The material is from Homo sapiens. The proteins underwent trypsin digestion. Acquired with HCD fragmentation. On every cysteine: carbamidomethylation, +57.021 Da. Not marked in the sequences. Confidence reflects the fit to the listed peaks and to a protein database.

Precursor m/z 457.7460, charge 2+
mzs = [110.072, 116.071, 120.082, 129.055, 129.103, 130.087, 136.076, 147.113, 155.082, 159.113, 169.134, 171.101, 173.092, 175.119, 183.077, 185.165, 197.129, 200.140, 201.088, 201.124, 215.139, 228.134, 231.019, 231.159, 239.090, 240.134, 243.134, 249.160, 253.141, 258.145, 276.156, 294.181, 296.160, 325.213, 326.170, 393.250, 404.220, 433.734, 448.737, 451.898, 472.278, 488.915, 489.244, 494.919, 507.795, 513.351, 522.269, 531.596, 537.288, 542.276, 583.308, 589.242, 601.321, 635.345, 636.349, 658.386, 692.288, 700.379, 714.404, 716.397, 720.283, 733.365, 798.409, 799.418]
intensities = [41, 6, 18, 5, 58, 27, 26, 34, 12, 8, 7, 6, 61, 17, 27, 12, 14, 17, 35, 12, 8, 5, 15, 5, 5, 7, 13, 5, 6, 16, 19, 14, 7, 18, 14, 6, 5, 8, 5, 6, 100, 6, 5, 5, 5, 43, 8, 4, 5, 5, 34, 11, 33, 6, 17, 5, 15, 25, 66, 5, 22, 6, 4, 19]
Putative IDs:
- [+42.0106]-GTLEPVEK (confidence 99%)
PTMs: acetylation on the N-terminus
Elemental formula: C40H67N9O15
Monoisotopic mass: 913.4757 Da
Precursor mass error: +1.9 ppm
Backbone bonds with an ion: 5 of 7
Precursor neutral mass: 913.477 Da
Residues the ladder does not order: G1-T2, P5-V6
Explained peaks:
ion	m/z
y1	147.113
y2	276.156
y4	472.278
y5	601.321
y6	714.404
b2	201.088
y1-H2O	129.103
y1-NH3	130.087
y2-H2O	258.145
y5-H2O	583.308
b2-H2O	183.077
b3-H2O	296.160
a2	173.092
precursor-H2O++	448.737
PV-CO internal	169.134
PV internal	197.129
TL internal	215.139
LE internal	243.134
EPV internal	326.170